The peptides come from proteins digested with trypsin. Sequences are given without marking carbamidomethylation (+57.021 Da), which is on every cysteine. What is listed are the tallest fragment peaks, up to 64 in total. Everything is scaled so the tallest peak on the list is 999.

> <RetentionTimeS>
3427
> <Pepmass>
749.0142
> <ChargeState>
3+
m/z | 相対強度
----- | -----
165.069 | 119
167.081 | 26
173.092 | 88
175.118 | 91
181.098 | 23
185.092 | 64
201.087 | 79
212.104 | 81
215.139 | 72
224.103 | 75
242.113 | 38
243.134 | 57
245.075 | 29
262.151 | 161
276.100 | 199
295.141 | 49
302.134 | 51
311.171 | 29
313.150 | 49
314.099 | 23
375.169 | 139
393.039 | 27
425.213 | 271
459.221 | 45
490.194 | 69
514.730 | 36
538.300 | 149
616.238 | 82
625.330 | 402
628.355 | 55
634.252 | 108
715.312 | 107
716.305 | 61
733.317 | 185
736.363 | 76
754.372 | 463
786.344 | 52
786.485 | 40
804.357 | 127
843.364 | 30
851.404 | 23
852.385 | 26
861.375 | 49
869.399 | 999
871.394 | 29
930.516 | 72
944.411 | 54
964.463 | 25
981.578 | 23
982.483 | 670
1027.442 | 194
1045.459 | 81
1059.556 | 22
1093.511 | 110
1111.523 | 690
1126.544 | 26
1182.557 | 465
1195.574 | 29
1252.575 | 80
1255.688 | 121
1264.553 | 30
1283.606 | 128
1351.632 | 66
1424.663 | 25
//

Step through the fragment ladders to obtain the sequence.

A neutral mass of 2244.021 Da follows from the precursor at m/z 749.0142 with charge 3+.

Here is the y series, read from the C-terminus and starting from water plus a proton (19.018):
y1 175.118: +156.100 = R
y2 262.151: +87.033 = S
y3 425.213: +163.062 = Y
y4 538.300: +113.087 = L/I
y5 625.330: +87.030 = S
y6 754.372: +129.042 = E
y7 869.399: +115.027 = D
y8 982.483: +113.084 = L/I
y9 1111.523: +129.040 = E
y10 1182.557: +71.034 = A
y11 1283.606: +101.049 = T
MH+ - last y ion: 961.42 = an unassigned stretch

b ladder as read from the N-terminus, with a proton (1.007) as the base:
b2 276.100: +275.093 = a mass that would fit M(+15.99) + Q
b3 375.169: +99.069 = V
b4 490.194: +115.025 = D
b6 634.252: +144.058 = a mass that would fit G + S
b7 733.317: +99.065 = V
b8 804.357: +71.040 = A
b9 861.375: +57.018 = G

Joining the ladders at b 861.375 and y 1283.606: 101.05 = T

Combined: <275.093>VD<144.058>VAGTTAELDESLYSR. These steps give only the mass of each gap. Any L could be I.

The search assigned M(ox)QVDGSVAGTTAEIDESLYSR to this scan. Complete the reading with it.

Gap 275.093 -> M(ox)Q (275.094)
Gap 144.058 -> GS (144.053)
The peptide's calculated mass is 2244.022 Da.

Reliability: 0.99
Annotation: 173.092 [TA internal], 175.118 [y1], 201.087 [AE internal], 212.104 [b2-CH4SO], 215.139 [EI-CO internal], 243.134 [EI internal], 245.075 [DE internal], 262.151 [y2], 276.100 [b2], 302.134 [TAE internal], 311.171 [b3-CH4SO], 375.169 [b3], 425.213 [y3], 490.194 [b4], 538.300 [y4], 616.238 [b6-H2O], 625.330 [y5], 634.252 [b6], 715.312 [b7-H2O], 733.317 [b7], 736.363 [y6-H2O], 754.372 [y6], 786.344 [b8-H2O], 804.357 [b8], 843.364 [b9-H2O], 861.375 [b9], 869.399 [y7], 944.411 [b10-H2O], 964.463 [y8-H2O], 982.483 [y8], 1045.459 [b11-H2O], 1093.511 [y9-H2O], 1111.523 [y9], 1182.557 [y10], 1283.606 [y11], 1424.663 [y13-NH3]